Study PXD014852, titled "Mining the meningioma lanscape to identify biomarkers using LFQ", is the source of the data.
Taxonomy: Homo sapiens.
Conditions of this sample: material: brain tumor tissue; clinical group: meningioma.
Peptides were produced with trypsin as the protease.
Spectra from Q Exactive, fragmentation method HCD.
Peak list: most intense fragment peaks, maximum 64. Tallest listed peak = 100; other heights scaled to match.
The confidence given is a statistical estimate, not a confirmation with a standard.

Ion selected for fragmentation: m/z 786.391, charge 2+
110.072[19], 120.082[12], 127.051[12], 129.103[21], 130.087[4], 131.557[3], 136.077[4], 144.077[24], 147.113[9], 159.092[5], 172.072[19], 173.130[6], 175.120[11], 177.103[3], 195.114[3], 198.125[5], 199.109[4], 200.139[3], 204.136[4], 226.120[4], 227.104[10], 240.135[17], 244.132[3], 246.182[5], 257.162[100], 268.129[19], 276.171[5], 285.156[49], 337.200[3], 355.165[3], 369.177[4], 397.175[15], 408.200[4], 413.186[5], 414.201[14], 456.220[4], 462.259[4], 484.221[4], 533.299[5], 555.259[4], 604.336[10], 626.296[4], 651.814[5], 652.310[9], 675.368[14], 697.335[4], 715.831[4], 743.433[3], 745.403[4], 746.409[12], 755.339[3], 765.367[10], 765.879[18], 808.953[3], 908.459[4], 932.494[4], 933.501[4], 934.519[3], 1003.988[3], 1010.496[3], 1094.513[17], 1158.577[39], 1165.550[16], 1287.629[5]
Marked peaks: 129.10: y1-H2O | 130.09: y1-NH3 | 144.08: a1 | 147.11: y1 | 159.09: imm. W | 172.07: b1 | 199.11: internal-EP-CO | 227.10: internal-EP | 246.18: y2 | 257.16: a2 | 268.13: b2-NH3 | 285.16: b2 | 397.18: b3-NH3 | 413.19: internal-PEW | 414.20: b3 | 462.26: y4 | 484.22: internal-PEWA | 533.30: y5 | 555.26: internal-PEWAA | 604.34: y6 | 626.30: internal-PEWAAA | 675.37: y7 | 746.41: y8 | 932.49: y9 | 933.50: y9 isotope | 1158.58: y11 | 1287.63: y12
Peptide call: (cam)-NLEPEWAAAASEVK
Assignment confidence: 0.80
Other contenders: none